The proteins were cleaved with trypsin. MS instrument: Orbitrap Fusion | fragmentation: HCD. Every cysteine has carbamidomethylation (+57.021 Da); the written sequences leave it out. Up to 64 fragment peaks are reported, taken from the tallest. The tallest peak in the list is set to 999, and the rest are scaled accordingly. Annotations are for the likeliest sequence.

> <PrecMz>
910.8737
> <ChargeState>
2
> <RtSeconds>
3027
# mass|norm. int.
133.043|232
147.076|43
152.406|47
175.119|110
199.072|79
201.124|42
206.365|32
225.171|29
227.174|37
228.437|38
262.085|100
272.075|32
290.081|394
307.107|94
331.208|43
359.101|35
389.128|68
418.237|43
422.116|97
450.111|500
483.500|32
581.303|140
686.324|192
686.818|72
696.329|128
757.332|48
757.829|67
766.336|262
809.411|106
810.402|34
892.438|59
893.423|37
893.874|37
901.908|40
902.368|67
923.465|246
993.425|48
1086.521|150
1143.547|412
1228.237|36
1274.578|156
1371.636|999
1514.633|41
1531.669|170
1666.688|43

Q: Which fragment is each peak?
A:
175.119	y1
331.208	y3
418.237	y4
581.303	y5
696.329	y6
809.411	y7
923.465	y8
1086.521	y9
1143.547	y10
1274.578	y11
1371.636	y12
686.324	y12²⁺
1531.669	y13
766.336	y13²⁺
290.081	b2
450.111	b3
1514.633	y13-NH3
757.332	y13-H2O²⁺
757.829	y13-NH3²⁺
133.043	a1
262.085	a2
422.116	a3
902.368	precursor-NH3²⁺
389.128	internal-CPM

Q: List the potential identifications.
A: CECPMGYNLDYSGVR 99%

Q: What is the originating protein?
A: Fibrillin-2 (Fbn2, F1M5Q4), residues 2189 to 2203.

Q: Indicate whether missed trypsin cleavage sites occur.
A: Zero.

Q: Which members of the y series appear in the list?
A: y1, y3, y4, y5, y6, y7, y8, y9, y10, y11, y12 and y13.

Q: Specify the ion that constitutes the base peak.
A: You are looking at y12 at m/z 1371.636, which corresponds to the last 12 residues (PMGYNLDYSGVR), charge 1+.